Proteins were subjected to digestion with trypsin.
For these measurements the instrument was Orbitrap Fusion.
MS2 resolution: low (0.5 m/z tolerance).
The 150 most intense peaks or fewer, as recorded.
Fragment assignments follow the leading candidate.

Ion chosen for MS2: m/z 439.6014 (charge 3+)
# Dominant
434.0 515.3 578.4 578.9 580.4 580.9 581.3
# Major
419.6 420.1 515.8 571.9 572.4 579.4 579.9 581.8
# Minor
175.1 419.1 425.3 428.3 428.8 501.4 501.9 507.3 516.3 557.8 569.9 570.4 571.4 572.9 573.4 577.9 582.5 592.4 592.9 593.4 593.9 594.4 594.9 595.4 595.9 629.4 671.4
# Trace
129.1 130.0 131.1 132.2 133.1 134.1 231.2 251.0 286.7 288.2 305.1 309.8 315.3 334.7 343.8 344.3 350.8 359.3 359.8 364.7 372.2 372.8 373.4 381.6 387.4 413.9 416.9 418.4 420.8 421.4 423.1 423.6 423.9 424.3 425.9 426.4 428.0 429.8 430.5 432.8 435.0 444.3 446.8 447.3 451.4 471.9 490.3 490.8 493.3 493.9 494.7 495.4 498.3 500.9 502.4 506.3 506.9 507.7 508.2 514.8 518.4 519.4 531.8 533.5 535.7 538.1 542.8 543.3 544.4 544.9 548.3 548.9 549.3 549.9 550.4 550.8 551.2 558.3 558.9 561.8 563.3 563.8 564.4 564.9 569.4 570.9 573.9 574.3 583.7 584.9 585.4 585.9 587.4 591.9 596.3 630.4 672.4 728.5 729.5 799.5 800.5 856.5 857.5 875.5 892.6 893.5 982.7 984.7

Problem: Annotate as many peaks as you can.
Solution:
175.1,y(1) +R
425.3,y(3) +HL
572.4,y(4) +F
671.4,y(5) +V
856.5,y(7) +GQ
428.8,y(7)^2+
518.4,b(2) +(tmtpro)-RG
892.6,b(5) +QVF
446.8,b(5)^2+
515.3,b(6)^2+ +H
571.9,b(7)^2+ +L
501.4,b(2)-NH3
629.4,b(3)-NH3
434.0,parent-H2O^3+
630.4,b(3)-NH3 13C
672.4,y(5) 13C
857.5,y(7) 13C
893.5,b(5) 13C

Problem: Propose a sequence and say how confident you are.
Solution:
1. (tmtpro)-RGQVFHLR | 0.99

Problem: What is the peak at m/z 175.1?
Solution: Ion: y(1). m/z: 175.1. Corresponds to the last residue (R), charge 1+.

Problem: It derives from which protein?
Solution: Protein-glutamine gamma-glutamyltransferase 4 (TGM4, A0A5F8AHV0), residues 38 to 45 (not unique: other genes encoding it, 1).

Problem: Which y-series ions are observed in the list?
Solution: y1, y3, y4, y5 and y7.